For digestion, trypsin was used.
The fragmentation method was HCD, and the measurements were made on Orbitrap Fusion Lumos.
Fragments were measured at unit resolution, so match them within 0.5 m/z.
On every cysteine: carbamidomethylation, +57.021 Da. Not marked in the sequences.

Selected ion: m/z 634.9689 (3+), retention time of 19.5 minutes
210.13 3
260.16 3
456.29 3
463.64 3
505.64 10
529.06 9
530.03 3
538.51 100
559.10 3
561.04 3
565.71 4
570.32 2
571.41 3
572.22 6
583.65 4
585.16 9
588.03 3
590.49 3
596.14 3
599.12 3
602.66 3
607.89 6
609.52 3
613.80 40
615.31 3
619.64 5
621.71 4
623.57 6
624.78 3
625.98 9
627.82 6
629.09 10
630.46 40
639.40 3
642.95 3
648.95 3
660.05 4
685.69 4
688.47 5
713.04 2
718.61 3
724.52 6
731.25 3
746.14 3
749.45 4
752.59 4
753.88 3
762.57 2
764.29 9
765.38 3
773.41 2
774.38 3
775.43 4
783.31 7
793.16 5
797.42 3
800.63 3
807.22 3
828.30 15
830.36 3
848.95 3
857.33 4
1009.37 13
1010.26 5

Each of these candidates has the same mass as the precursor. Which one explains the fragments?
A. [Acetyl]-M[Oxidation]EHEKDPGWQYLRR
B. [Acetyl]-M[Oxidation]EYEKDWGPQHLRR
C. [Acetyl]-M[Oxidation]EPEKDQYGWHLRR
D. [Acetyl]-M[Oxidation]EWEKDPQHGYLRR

Best fit: A
The b and y ion matches total 12 for A, 2 for B, 2 for C and 6 for D.

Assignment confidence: almost certain, 99%
Peak assignments:
ion	m/z
y8++	538.51
b6	828.30
prec-H2O+++	629.09
y12+++	529.06
b4	585.16
y11++	724.52
y10++	660.05
b3	456.29